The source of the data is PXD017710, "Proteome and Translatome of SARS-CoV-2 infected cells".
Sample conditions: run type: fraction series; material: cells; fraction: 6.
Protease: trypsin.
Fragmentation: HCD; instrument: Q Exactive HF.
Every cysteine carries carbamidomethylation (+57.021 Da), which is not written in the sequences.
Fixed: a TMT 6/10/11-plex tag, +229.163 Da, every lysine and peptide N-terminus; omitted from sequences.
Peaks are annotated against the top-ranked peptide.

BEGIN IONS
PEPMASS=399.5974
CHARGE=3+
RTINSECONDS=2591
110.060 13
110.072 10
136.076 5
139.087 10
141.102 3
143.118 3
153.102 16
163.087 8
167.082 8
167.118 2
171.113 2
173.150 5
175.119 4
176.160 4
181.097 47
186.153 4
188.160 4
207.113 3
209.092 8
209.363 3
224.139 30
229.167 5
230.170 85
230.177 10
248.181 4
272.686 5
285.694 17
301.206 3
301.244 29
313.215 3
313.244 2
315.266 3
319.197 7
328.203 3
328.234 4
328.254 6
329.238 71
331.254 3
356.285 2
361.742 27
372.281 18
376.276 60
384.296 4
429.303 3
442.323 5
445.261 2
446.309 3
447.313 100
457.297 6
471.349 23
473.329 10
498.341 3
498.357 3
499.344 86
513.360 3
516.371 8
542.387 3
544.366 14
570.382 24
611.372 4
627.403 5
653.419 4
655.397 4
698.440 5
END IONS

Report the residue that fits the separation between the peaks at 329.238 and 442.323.
Between the peaks lies a gap of 113.085, matching leucine or isoleucine (L/I), for which the residue mass is 113.084.

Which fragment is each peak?
y(1): 376.276
y(2): 473.329
y(3): 570.382
y(3)++: 285.694
b(1): 329.238
b(2): 442.323
b(3): 513.360
b(4): 627.403
a(1): 301.244
whole tag: 230.170

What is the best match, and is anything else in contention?
1. VIANPPK, probability 99%

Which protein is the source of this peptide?
Adiponectin receptor protein 1 (ADIPOR1, Q96A54), residues 41 to 47.